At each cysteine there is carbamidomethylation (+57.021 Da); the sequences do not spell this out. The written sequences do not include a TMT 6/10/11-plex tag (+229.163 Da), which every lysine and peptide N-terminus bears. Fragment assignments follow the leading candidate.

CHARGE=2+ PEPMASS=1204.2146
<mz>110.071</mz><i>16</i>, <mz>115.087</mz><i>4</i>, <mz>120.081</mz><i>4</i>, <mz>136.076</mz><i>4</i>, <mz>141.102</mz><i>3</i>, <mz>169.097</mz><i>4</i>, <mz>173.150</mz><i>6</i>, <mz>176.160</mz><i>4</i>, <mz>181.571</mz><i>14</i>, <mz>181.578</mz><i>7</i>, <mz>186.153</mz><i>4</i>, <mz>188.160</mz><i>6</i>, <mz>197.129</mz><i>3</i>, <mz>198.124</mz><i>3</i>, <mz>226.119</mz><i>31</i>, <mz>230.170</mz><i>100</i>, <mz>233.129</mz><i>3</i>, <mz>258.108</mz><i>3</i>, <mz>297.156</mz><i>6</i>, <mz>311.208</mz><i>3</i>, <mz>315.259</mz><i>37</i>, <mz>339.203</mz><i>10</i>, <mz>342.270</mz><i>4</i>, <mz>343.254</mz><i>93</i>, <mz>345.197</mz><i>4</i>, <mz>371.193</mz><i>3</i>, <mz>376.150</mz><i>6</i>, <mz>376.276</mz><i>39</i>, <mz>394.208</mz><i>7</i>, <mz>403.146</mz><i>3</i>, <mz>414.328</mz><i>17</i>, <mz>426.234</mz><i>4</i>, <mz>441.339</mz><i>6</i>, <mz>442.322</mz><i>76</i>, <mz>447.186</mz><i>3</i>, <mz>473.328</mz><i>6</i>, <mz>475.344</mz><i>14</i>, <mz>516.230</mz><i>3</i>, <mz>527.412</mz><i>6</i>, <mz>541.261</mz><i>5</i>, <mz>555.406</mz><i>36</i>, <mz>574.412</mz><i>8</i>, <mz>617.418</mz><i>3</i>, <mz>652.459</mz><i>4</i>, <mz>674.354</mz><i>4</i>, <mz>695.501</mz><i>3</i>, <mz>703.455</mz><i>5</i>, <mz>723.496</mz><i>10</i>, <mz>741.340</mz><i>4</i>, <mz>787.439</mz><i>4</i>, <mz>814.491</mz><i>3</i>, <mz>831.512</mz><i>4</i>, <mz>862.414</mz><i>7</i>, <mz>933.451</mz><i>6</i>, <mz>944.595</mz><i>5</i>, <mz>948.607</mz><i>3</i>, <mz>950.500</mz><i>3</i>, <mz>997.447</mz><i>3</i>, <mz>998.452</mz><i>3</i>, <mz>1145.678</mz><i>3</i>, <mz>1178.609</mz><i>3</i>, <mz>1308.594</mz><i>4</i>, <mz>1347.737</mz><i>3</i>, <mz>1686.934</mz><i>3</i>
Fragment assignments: 141.10 -> internal PA-CO, 169.10 -> internal PA, 198.12 -> internal PQ-CO, 226.12 -> internal PQ, 230.17 -> cleaved tag, 258.11 -> internal QE, 297.16 -> internal APQ, 315.26 -> a1, 339.20 -> internal PQI, 343.25 -> b1, 371.19 -> internal ELQ, 376.28 -> y1, 394.21 -> internal PAPQ, 403.15 -> internal SDAE, 414.33 -> a2, 426.23 -> internal PQIS, 442.32 -> b2, 475.34 -> y2, 527.41 -> a3, 541.26 -> internal PQISD, 555.41 -> b3, 574.41 -> y3, 652.46 -> b4, 695.50 -> a5, 703.46 -> y4, 723.50 -> b5, 814.49 -> y5-NH3, 831.51 -> y5, 944.60 -> y6, 948.61 -> b7
Best match: LVLPAPQISDAELQEVVK (0.99)
Modifications: only the fixed ones | Elemental formula: C104[13C]8H189N23[15N]2O32 | Theoretical neutral mass: 2406.4140 Da | Matched intensity: 77% | Backbone bonds with an ion: 12 of 17 | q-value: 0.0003 | Order not fixed by the main ion series: P6-Q7, I8-E12

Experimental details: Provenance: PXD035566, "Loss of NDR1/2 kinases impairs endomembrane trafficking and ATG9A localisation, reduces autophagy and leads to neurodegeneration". Sample: Mus musculus. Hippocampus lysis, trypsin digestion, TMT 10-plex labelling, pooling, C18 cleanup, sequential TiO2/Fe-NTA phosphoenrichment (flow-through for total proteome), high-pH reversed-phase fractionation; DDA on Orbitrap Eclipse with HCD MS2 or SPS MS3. Sample conditions: strain: C57BL/6J background; material: hippocampus; time: postnatal day 20; extract: total proteome (phospho-enrichment flow-through), high-pH reversed-phase fraction; tmt mix: 5 control and 5 Ndr1/2 double knockout hippocampi; fraction: high-pH fraction 4. enzyme=trypsin. Measured on Orbitrap Eclipse (HCD).